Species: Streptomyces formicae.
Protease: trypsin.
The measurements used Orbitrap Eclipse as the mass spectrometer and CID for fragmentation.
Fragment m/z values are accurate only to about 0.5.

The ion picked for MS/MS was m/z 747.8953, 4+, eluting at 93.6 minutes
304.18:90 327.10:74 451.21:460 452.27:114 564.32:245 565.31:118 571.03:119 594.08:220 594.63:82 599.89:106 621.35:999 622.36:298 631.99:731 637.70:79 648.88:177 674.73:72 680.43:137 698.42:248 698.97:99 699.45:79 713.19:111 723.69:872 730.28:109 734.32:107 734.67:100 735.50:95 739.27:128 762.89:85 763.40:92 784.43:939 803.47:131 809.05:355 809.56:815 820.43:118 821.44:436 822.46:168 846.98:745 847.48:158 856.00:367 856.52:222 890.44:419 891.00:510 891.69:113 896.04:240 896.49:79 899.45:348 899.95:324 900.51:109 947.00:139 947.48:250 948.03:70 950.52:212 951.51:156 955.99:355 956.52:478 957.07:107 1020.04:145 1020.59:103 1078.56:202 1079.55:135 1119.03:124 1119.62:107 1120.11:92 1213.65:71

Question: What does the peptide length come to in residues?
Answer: 25 residues.

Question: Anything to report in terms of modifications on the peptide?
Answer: Yes, this peptide carries a TMTpro tag on the N-terminus.

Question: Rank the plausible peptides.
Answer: (+304.21)-ATQDVLHAGVVEDASLQESLGLFER [almost certain]

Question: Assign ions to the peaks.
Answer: 304.18 is y2, 451.21 is y3, 564.32 is y4, 621.35 is y5, 734.32 is y6, 821.44 is y7, 950.52 is y8, 1078.56 is y9, 846.98 is y15²⁺, 896.49 is y16²⁺, 571.03 is b8²⁺, 648.88 is b10²⁺, 698.42 is b11²⁺, 763.40 is b12²⁺, 820.43 is b13²⁺, 856.00 is b14²⁺, 899.45 is b15²⁺, 955.99 is b16²⁺, 803.47 is y7-H2O, 890.44 is b15-H2O²⁺, 947.00 is b16-H2O²⁺, 1119.03 is b19-H2O²⁺, 1020.04 is b17²⁺ or y19-H2O²⁺, 452.27 is y3 M+1, 565.31 is y4 M+1, 622.36 is y5 M+1, 822.46 is y7 M+1, 951.51 is y8 M+1, 1079.55 is y9 M+1

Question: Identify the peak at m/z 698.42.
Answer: The m/z 698.42 peak is b11²⁺, meaning the first 11 residues (ATQDVLHAGVV), charge 2+.

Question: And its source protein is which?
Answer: Secreted protein (KY5_2687c, A0A291Q892), residues 76 to 100.

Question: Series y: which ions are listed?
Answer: y2, y3, y4, y5, y6, y7, y8, y9, y15 and y16.

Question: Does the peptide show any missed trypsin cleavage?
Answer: Zero missed sites.